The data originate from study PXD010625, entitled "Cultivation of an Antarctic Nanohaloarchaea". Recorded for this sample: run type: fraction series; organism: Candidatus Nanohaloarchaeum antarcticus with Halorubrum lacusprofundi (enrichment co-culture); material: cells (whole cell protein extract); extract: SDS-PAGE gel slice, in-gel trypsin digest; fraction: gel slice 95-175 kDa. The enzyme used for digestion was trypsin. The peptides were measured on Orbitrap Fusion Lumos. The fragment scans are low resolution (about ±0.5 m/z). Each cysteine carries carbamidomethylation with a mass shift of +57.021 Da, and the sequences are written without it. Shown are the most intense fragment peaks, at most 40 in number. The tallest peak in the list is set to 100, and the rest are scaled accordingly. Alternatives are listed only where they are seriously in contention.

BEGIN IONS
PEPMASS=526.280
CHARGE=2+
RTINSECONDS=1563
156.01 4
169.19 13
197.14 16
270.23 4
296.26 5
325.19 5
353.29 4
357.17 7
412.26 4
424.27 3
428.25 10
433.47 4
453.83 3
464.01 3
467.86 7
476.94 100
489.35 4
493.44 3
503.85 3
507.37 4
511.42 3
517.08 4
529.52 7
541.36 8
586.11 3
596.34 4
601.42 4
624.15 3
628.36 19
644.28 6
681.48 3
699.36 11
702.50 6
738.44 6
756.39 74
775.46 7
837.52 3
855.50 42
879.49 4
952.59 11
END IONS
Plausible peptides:
#1 VPVGASLASGGH 99%
Modifications: none
Elemental formula: C45H74N14O15
Matched intensity: 82%
Bond coverage: 10 of 11
Precursor neutral mass: 1050.545 Da
Residues whose order the peaks leave open: none
Peak annotations:
  156.01 y(1)
  169.19 a(2)
  197.14 b(2)
  270.23 y(3)
  296.26 b(3)
  325.19 a(4)
  353.29 b(4)
  357.17 y(4)
  424.27 b(5)
  428.25 y(5)
  476.94 y(11)^2
  493.44 b(6)-18
  511.42 b(6)
  541.36 y(6)
  628.36 y(7)
  681.48 y(8)-18
  699.36 y(8)
  738.44 y(9)-18
  756.39 y(9)
  837.52 y(10)-18
  855.50 y(10)
  952.59 y(11)